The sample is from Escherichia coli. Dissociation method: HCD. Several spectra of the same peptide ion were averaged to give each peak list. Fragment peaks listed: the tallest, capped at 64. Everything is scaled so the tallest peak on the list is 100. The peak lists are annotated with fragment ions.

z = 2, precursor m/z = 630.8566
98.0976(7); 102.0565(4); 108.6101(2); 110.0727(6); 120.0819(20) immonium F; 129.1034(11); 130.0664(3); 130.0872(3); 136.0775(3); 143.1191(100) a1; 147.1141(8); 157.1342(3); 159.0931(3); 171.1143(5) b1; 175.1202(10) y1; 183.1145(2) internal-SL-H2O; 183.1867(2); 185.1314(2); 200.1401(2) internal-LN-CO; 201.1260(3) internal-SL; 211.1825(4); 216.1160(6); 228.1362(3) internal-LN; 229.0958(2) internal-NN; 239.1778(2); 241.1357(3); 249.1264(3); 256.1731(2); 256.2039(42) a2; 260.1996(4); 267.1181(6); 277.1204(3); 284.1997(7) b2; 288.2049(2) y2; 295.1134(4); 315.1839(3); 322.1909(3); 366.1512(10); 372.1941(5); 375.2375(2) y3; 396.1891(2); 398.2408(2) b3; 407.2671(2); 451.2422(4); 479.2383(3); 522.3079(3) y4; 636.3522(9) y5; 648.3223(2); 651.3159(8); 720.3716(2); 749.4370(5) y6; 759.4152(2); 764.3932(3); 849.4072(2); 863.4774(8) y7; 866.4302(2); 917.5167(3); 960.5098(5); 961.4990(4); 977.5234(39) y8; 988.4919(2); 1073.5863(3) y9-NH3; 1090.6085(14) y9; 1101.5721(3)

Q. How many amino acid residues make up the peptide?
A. The peptide is 10 residues long.

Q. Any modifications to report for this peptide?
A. Yes, the peptide carries carbamidomethylation on the N-terminus.

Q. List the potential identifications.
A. [Carbamidomethyl]-ILNNINFSLR
Assignment confidence: 99%
Not ruled out: none found